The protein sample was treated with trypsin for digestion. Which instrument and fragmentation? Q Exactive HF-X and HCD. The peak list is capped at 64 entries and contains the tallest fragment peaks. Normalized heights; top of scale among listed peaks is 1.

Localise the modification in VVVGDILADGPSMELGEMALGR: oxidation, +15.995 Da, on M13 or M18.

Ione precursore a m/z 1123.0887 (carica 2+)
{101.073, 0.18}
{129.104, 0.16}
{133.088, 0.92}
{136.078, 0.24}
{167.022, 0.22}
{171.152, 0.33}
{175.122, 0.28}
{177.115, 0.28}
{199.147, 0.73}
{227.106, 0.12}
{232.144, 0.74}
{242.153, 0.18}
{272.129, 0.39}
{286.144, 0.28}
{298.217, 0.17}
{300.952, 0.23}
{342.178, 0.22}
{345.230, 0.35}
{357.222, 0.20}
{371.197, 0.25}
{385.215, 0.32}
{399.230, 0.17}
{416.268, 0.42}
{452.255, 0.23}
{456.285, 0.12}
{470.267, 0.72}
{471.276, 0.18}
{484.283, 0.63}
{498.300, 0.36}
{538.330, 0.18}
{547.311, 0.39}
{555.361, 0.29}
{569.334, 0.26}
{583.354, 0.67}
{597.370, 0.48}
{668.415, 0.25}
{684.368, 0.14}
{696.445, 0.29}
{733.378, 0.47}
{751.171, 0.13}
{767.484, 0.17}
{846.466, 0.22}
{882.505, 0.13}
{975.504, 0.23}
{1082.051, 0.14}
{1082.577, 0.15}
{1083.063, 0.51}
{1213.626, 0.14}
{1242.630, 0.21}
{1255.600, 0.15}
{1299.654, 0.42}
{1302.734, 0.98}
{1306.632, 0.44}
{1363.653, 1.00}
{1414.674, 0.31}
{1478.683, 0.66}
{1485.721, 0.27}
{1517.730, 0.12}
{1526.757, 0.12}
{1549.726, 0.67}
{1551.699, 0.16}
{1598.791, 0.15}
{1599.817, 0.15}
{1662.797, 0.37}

The modified site is M13, giving VVVGDILADGPSM(+15.99)ELGEMALGR. Checked against y5 at 547.311, y7 at 733.378 and y9 at 975.504: M13 fits, no fit for M18.

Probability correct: 90%
Assigned peaks: a2 at 171.152, y1 at 175.122, b2 at 199.147, y2 at 232.144, int. ALG at 242.153, int. VGD at 272.129, int. GDI at 286.144, b3 at 298.217, y3 at 345.230, int. VVGD at 371.197, int. VGDI at 385.215, int. GDIL at 399.230, y4 at 416.268, b5-18 at 452.255, b5 at 470.267, y5 at 547.311, a6 at 555.361, b6 at 583.354, b7 at 696.445, y7 at 733.378, b8 at 767.484, y8 at 846.466, b9 at 882.505, y9 at 975.504, y12-64 at 1242.630, y13-64 at 1299.654, y12 at 1306.632, y13 at 1363.653, y14 at 1478.683, y15-64 at 1485.721, y15 at 1549.726, y16 at 1662.797